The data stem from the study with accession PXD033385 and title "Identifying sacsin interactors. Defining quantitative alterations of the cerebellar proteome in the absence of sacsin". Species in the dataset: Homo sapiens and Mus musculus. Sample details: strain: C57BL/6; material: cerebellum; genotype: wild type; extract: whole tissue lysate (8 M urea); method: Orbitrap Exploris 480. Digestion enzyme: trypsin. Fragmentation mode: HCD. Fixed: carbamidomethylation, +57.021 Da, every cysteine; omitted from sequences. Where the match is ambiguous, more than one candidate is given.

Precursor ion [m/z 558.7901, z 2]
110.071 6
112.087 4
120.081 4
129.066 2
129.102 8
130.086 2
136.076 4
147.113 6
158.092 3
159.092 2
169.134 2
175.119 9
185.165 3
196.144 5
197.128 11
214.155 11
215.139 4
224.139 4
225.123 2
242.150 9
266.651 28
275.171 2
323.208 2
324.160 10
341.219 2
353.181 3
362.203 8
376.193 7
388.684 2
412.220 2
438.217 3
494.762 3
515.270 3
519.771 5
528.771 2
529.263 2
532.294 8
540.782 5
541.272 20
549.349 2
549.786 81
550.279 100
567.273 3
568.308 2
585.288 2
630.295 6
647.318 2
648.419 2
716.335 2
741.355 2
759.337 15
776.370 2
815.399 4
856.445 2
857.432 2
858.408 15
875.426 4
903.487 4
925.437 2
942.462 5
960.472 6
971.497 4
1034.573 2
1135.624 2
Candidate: QLVEDRGSGR
Confidence: confident, 99%
Mods: none
Chemical formula: C44H77N17O17
Calculated monoisotopic mass: 1115.5683 Da
Precursor mass error: -2.4 ppm
Bond coverage: 7 of 9
Precursor neutral mass: 1115.566 Da
Cleavage: one end was not made by the enzyme
Ion assignments: 175.119 = y1 +R; 376.193 = y4 +GSG; 532.294 = y5 +R; 266.651 = y5(2+); 647.318 = y6 +D; 324.160 = y6(2+); 776.370 = y7 +E; 388.684 = y7(2+); 875.426 = y8 +V; 438.217 = y8(2+); 494.762 = y9(2+) +L; 242.150 = b2 +QL; 341.219 = b3 +V; 585.288 = b5 +ED; 942.462 = b9; 158.092 = y1-NH3; 515.270 = y5-NH3; 630.295 = y6-NH3; 759.337 = y7-NH3; 857.432 = y8-H2O; 858.408 = y8-NH3; 971.497 = y9-NH3; 224.139 = b2-H2O; 225.123 = b2-NH3; 323.208 = b3-H2O; 567.273 = b5-H2O; 925.437 = b9-NH3; 214.155 = a2; 549.786 = p-H2O(2+); 550.279 = p-NH3(2+); 112.087 = imm. R-NH3